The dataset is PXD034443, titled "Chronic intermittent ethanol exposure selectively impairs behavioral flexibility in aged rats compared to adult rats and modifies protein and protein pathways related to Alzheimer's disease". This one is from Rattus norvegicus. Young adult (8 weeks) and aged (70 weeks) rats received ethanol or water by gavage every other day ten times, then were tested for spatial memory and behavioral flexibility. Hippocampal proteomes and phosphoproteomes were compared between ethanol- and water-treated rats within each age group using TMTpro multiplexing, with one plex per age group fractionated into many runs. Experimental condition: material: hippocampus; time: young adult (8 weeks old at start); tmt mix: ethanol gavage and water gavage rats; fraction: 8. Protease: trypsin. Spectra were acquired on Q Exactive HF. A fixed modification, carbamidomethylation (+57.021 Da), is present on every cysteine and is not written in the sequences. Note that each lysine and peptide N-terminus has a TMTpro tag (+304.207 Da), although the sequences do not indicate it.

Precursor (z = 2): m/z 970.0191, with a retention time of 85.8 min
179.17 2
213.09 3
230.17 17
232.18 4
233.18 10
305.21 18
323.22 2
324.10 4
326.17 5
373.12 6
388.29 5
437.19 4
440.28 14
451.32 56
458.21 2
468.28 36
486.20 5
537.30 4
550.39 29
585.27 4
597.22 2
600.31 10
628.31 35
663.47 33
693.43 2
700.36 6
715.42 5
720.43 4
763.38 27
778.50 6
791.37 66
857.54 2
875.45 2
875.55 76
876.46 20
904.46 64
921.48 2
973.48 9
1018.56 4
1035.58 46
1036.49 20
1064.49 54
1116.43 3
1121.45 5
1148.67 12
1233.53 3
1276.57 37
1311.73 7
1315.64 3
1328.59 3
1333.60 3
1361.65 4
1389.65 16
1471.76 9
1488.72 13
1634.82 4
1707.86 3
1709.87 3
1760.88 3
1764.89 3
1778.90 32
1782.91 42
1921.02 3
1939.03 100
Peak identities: y1 451.32, y2 550.39, y3 663.47, y4 778.50, y5 875.55, y6 1035.58, y7 1148.67, y8 1311.73, y9 1471.76, b1 468.28, b2 628.31, b3 791.37, b4 904.46, b5 1064.49, b7 1276.57, b8 1389.65, b9 1488.72, y5-H2O 857.54, y6-NH3 1018.56, a1 440.28, a2 600.31, a3 763.38, a4 876.46, a5 1036.49, a8 1361.65, prec 1939.03, PD internal 213.09, CY internal 324.10, PDI internal 326.17, CPD internal 373.12, CYI internal 437.19, ICPD internal 486.20, CYIC internal 597.22, tag ion 305.21
ID: YCYICPDIVK
ID confidence: almost certain, 99%
Modifications: only the fixed ones
Chemical formula: C76[13C]14H141N15[15N]4O23S2
Monoisotopic mass: 1938.0240 Da
Share of listed intensity explained: 82%
Protein match: Actin related protein 3B (Actr3b, A0ABK0LJX9)
Protein's organism: Rattus norvegicus
Precursor neutral mass: 1938.024 Da
Order not shown by the fragments: none